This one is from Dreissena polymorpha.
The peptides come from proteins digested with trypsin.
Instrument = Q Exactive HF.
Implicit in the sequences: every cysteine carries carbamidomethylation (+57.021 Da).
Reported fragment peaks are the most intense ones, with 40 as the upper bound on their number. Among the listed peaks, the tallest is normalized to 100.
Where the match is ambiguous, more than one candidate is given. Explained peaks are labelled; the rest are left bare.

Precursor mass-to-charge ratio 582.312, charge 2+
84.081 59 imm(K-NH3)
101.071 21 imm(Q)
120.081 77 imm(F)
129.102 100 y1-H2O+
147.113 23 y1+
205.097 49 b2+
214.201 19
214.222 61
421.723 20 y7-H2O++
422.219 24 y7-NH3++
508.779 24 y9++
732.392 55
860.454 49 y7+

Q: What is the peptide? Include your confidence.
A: FGVQADRKDK
Confidence: almost certain, 99%
Also possible: n/a

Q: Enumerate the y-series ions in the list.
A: y1, y7 and y9.